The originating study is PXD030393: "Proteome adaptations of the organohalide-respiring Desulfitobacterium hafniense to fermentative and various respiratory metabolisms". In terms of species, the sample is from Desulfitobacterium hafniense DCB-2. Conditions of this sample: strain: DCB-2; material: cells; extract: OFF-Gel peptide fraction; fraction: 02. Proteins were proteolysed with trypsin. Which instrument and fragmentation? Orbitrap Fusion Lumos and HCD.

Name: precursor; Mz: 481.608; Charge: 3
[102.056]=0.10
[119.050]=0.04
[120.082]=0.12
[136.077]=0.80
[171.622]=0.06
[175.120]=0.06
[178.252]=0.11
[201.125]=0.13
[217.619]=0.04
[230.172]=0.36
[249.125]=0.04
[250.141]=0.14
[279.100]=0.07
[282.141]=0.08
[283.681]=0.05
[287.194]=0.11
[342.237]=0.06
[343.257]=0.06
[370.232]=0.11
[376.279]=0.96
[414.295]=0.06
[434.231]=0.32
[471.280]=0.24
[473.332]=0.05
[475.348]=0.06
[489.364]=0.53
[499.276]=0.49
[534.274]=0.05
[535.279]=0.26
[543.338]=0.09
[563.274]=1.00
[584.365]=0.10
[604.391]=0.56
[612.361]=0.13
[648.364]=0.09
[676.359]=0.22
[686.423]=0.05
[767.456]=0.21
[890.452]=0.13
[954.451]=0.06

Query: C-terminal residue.
Lysine, i.e. K.

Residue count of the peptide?
8 residues long.

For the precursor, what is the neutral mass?
Result 1441.802 Da; calc: (m/z − 1.00728) × 3.

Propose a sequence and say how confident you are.
(+229.16)-GM(+15.99)ELYDIK(+229.16) (confidence 0.99)

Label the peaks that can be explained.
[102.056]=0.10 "immonium E"
[119.050]=0.04 "unknown"
[120.082]=0.12 "unknown"
[136.077]=0.80 "immonium Y"
[171.622]=0.06 "unknown"
[175.120]=0.06 "unknown"
[178.252]=0.11 "unknown"
[201.125]=0.13 "unknown"
[217.619]=0.04 "unknown"
[230.172]=0.36 "cleaved tag"
[249.125]=0.04 "unknown"
[250.141]=0.14 "unknown"
[279.100]=0.07 "internal YD"
[282.141]=0.08 "unknown"
[283.681]=0.05 "unknown"
[287.194]=0.11 "b1"
[342.237]=0.06 "unknown"
[343.257]=0.06 "unknown"
[370.232]=0.11 "b2-64"
[376.279]=0.96 "y1"
[414.295]=0.06 "unknown"
[434.231]=0.32 "b2"
[471.280]=0.24 "unknown"
[473.332]=0.05 "unknown"
[475.348]=0.06 "unknown"
[489.364]=0.53 "y2"
[499.276]=0.49 "b3-64"
[534.274]=0.05 "unknown"
[535.279]=0.26 "a3"
[543.338]=0.09 "unknown"
[563.274]=1.00 "b3"
[584.365]=0.10 "unknown"
[604.391]=0.56 "y3"
[612.361]=0.13 "b4-64"
[648.364]=0.09 "a4"
[676.359]=0.22 "b4"
[686.423]=0.05 "unknown"
[767.456]=0.21 "y4"
[890.452]=0.13 "b6-64"
[954.451]=0.06 "b6"

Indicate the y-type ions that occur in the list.
y1, y2, y3 and y4.